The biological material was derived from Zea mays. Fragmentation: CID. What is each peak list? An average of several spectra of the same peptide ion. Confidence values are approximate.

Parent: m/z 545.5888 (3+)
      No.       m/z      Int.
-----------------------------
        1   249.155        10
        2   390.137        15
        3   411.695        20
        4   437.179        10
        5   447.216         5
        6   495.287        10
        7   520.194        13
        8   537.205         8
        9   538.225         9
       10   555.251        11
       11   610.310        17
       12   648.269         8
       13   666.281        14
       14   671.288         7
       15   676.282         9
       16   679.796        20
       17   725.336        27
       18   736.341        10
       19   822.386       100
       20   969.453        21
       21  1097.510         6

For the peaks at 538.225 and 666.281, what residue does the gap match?
The gap amounts to 128.056; the matching residue is glutamine (Q) at residue mass 128.059.

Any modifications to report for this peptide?
Affirmative: carbamidomethylation on C3.

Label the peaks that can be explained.
249.155 → a2
390.137 → C[+57.0215]TQ internal
411.695 → y7++
437.179 → b3
495.287 → y4
537.205 → C[+57.0215]TQF internal
538.225 → b4
610.310 → y5
648.269 → b5-H2O
666.281 → b5
671.288 → y11-NH3++
676.282 → PDDGYK internal
679.796 → y11++
725.336 → y6
736.341 → y12++
822.386 → y7
969.453 → y8
1097.510 → y9

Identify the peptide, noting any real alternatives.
{"YLC[+57.0215]TQFPDDGYKK": "99%"}

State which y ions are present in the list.
y4, y5, y6, y7, y8, y9, y11 and y12.